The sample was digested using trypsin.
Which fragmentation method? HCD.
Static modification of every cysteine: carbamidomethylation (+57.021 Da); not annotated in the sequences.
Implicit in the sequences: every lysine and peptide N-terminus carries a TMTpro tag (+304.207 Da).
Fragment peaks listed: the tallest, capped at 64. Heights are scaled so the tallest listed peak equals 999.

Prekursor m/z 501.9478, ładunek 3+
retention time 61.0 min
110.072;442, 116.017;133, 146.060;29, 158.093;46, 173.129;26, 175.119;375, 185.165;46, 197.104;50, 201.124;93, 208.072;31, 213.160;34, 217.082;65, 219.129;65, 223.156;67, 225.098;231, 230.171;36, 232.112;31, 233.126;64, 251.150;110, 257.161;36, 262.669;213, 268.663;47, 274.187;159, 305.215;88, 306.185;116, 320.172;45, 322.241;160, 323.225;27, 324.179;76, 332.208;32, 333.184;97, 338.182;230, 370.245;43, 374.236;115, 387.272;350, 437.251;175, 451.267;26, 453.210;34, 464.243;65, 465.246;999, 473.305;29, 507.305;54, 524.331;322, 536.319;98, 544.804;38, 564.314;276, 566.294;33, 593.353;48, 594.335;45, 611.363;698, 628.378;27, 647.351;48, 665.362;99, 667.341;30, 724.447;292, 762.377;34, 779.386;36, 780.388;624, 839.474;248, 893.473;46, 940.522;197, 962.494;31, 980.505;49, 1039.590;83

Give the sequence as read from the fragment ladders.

The 3+ precursor ion, m/z 501.9478, has neutral mass 1502.822 Da.

The y-ion series, read from the C-terminus, with a start of 19.018 (water plus a proton):
y1 175.119: +156.101 = R
y2 274.187: +99.068 = V
y3 387.272: +113.085 = L/I
y4 524.331: +137.059 = H
y5 611.363: +87.032 = S
y6 724.447: +113.084 = L/I
y7 839.474: +115.027 = D
y8 940.522: +101.048 = T
y9 1039.590: +99.068 = V
Step from the final y ion to the whole peptide (MH+): 464.24 = C(+57.02) with the terminal +304.21

The b series is read from the N-terminus and starts from a proton (1.007):
b1 465.246: +464.239 = C(+57.02) with the terminal +304.21
b2 564.314: +99.068 = V
b3 665.362: +101.048 = T
b4 780.388: +115.026 = D
b5 893.473: +113.085 = L/I
b6 980.505: +87.032 = S

The match is the peptide CVTDISHLVR. Its calculated mass is 1502.820 Da. The masses do not tell L from I, so that choice is not read from the ladders.

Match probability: 0.99
Annotated peaks:
110.072	immonium H
158.093	y1-NH3
173.129	internal VT-CO
175.119	y1
185.165	internal LV-CO
197.104	internal SH-CO
201.124	internal VT
213.160	internal LV
217.082	internal TD
223.156	internal HL-CO
225.098	internal SH
251.150	internal HL
257.161	y2-NH3
262.669	y4 2+
274.187	y2
305.215	whole tag
306.185	y5 2+
320.172	internal ISH-H2O
338.182	internal ISH
370.245	y3-NH3
387.272	y3
437.251	a1
451.267	internal ISHL
453.210	internal DISH
465.246	b1
507.305	y4-NH3
524.331	y4
536.319	a2
564.314	b2
593.353	y5-H2O
594.335	y5-NH3
611.363	y5
647.351	b3-H2O
665.362	b3
724.447	y6
762.377	b4-H2O
780.388	b4
839.474	y7
893.473	b5
940.522	y8
962.494	b6-H2O
980.505	b6
1039.590	y9